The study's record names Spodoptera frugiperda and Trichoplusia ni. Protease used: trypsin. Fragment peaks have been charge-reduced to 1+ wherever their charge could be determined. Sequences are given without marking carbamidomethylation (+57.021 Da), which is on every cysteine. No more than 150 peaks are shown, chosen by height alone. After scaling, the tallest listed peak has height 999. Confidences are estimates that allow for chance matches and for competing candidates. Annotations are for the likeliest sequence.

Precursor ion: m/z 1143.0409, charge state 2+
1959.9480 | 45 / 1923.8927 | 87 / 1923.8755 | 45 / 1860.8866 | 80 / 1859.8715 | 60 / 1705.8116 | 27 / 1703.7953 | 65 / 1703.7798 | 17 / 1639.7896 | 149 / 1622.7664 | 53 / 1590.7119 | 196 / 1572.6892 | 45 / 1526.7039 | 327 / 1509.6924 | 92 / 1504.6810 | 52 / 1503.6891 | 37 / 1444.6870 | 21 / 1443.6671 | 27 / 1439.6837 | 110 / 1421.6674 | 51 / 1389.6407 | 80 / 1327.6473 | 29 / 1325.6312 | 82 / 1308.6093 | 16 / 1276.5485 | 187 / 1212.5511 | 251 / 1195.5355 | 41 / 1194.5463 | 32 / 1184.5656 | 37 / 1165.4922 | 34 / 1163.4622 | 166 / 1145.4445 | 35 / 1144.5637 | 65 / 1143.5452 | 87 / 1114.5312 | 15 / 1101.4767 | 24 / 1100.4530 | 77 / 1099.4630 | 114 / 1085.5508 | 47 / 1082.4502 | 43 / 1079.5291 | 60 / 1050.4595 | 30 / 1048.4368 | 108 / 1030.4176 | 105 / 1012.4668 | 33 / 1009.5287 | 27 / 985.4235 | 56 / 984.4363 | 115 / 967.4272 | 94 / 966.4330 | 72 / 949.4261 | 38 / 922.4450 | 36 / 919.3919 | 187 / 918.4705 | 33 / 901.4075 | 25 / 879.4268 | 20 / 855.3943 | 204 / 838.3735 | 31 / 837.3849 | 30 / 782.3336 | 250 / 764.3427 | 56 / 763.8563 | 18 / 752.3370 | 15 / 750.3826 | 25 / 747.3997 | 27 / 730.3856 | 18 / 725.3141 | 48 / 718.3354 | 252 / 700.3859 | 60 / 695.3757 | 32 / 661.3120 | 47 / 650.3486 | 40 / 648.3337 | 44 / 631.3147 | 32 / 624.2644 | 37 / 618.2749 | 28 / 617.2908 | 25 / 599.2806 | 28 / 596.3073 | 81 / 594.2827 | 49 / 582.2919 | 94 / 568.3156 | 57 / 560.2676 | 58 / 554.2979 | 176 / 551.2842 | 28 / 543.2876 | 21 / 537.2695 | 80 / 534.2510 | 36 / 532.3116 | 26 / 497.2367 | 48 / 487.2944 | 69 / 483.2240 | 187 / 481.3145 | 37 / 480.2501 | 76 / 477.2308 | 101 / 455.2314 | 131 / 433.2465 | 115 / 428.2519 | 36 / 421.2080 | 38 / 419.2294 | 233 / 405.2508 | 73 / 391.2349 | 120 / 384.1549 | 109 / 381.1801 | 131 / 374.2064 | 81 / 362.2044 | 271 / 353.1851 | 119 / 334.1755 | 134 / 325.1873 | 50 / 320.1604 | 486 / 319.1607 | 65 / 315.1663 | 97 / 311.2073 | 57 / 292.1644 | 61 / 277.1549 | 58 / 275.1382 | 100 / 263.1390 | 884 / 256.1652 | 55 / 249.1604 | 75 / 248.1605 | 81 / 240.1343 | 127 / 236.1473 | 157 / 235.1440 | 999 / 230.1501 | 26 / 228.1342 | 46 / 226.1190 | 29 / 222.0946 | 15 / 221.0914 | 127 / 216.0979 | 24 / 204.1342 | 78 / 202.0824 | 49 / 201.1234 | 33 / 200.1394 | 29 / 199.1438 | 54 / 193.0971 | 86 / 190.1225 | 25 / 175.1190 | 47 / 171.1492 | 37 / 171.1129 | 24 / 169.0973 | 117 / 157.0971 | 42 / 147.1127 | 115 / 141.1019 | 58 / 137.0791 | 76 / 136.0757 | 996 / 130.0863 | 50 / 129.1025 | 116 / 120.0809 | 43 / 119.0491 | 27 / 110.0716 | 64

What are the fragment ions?
147.1127 [y1] | 248.1605 [y2] | 477.2308 [y4] | 624.2644 [y5] | 725.3141 [y6] | 782.3336 [y7] | 919.3919 [y8] | 1048.4368 [y9] | 1163.4622 [y10] | 1276.5485 [y11] | 1389.6407 [y12] | 752.3370 [y13²⁺] | 1590.7119 [y14] | 1703.7953 [y15] | 263.1390 [b2] | 362.2044 [b3] | 419.2294 [b4] | 582.2919 [b5] | 695.3757 [b6] | 1009.5287 [b9] | 1923.8755 [b17] | 129.1025 [y1-H2O] | 130.0863 [y1-NH3] | 230.1501 [y2-H2O] | 560.2676 [y5-CH4SO] | 661.3120 [y6-CH4SO] | 718.3354 [y7-CH4SO] | 855.3943 [y8-CH4SO] | 984.4363 [y9-CH4SO] | 1030.4176 [y9-H2O] | 1099.4630 [y10-CH4SO] | 1145.4445 [y10-H2O] | 1212.5511 [y11-CH4SO] | 1325.6312 [y12-CH4SO] | 1439.6837 [y13-CH4SO] | 1526.7039 [y14-CH4SO] | 1572.6892 [y14-H2O] | 1639.7896 [y15-CH4SO] | 1859.8715 [y17-CH4SO] | 879.4268 [b8-NH3] | 235.1440 [a2] | 391.2349 [a4] | 554.2979 [a5] | 157.0971 [int(VG)] | 171.1492 [int(VV-CO)] | 193.0971 [int(GY-CO)] | 199.1438 [int(VV)] | 200.1394 [int(NL-CO)] | 201.1234 [int(LS)] | 202.0824 [int(SN)] | 216.0979 [int(NT)] | 221.0914 [int(GY)] | 228.1342 [int(NL)] | 249.1604 [int(YL-CO)] | 256.1652 [int(VVG)] | 277.1549 [int(YL)] | 315.1663 [int(LSN)] | 320.1604 [int(VGY)] | 334.1755 [int(GYL)] | 421.2080 [int(GYLS)] | 428.2519 [int(LSNL)] | 433.2465 [int(VGYL)] | 110.0716 [immonium H] | 136.0757 [immonium Y] | 137.0791 [immonium Y 13C] | 222.0946 [int(GY) 13C] | 236.1473 [a2 13C] | 1860.8866 [y17-CH4SO 13C]

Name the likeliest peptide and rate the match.
YVVGYLSNLLDEHGTM(ox)DNTK
Estimated confidence: confident, 99%

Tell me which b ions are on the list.
b2, b3, b4, b5, b6, b9 and b17.

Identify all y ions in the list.
y1, y2, y4, y5, y6, y7, y8, y9, y10, y11, y12, y13, y14 and y15.

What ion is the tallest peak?
At m/z 235.1440: a2, corresponding to the first 2 residues (YV), charge 1+, minus CO.